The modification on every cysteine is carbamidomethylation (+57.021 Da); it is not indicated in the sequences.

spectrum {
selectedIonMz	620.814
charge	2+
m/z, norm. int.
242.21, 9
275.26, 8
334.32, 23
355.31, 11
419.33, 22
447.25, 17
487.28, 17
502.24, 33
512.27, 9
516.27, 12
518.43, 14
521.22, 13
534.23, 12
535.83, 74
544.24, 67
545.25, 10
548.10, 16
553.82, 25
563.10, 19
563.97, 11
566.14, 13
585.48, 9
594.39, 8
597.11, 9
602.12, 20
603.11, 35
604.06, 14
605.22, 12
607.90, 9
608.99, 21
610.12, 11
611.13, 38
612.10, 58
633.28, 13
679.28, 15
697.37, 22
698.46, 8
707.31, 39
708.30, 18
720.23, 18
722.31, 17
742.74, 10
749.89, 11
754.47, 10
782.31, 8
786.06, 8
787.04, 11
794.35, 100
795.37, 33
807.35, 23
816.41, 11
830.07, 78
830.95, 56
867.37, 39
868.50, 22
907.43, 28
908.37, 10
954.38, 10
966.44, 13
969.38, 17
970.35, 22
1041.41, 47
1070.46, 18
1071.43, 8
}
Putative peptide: VAYISYGPDAGK - secure
PTMs: none
Chemical formula: C57H85N13O18
Theoretical neutral mass: 1239.6136 Da
Bonds covered: 7 of 11
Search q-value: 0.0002
Neutral mass: 1239.613 Da
Interpreted peaks:
ion	m/z
y8	794.35
y10++	535.83
y6	544.24
precursor-H2O++	612.10
y7	707.31
y8 13C	795.37
y9	907.43
b6	697.37
a4	419.33
y7 13C	708.30
y10	1070.46
b4	447.25
y5	487.28
b6-H2O	679.28
b9	966.44
b5	534.23
b5-H2O	516.27
b7	754.47
y9 13C	908.37
y6 13C	545.25
b6 13C	698.46
y10 13C	1071.43
y3	275.26

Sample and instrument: Biological source: Magallana gigas. Experimental condition: material: gill mitochondria; extract: phosphoprotein-enriched mitochondrial proteins. The protease used was trypsin. Fragment m/z values are accurate only to about 0.5.